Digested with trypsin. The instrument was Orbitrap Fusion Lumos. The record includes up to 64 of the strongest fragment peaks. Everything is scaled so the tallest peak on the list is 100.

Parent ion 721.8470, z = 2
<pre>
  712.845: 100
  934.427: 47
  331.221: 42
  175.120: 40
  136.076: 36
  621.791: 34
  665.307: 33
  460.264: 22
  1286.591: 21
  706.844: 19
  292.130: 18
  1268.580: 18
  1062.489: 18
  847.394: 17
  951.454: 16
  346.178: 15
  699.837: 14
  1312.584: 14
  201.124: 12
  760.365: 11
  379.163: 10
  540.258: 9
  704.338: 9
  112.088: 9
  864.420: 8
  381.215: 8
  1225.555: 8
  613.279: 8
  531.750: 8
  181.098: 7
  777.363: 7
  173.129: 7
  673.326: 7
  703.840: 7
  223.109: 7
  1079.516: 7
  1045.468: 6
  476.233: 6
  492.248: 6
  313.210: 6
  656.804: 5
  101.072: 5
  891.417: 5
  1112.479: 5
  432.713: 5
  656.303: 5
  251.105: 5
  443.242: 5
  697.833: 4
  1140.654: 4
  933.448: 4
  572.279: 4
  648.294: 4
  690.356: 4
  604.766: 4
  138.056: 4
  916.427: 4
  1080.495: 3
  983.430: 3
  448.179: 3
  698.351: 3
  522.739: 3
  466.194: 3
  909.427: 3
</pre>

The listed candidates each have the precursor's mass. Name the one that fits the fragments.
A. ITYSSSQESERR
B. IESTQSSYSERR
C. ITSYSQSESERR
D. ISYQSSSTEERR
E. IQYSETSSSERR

(D)
Matched b and y ions stand at 8 for A, 7 for B, 8 for C, 17 for D and 10 for E.

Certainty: 0.99
What each peak is: imm. Q at 101.072 | imm. R-17 at 112.088 | imm. Y at 136.076 | a2 at 173.129 | y1 at 175.120 | b2 at 201.124 | internal SY-28 at 223.109 | internal SY at 251.105 | internal YQ at 292.130 | y2-18 at 313.210 | y2 at 331.221 | b3-18 at 346.178 | internal SYQ at 379.163 | y7^2 at 432.713 | y3-17 at 443.242 | y3 at 460.264 | internal SYQS at 466.194 | y8^2 at 476.233 | b4 at 492.248 | y9-17^2 at 531.750 | y9^2 at 540.258 | y4-17 at 572.279 | y10-17^2 at 613.279 | y10^2 at 621.791 | y11-18^2 at 656.303 | y11-18^2 iso1 at 656.804 | y11^2 at 665.307 | y5-17 at 673.326 | y5 at 690.356 | precursor-18^2 at 712.845 | y6-17 at 760.365 | y7-17 at 847.394 | y7 at 864.420 | y8-18 at 933.448 | y8-17 at 934.427 | y8 at 951.454 | b9 at 983.430 | y9-17 at 1062.489 | y9 at 1079.516 | b10 at 1112.479 | y10-17 at 1225.555 | b11 at 1268.580 | y11-17 at 1312.584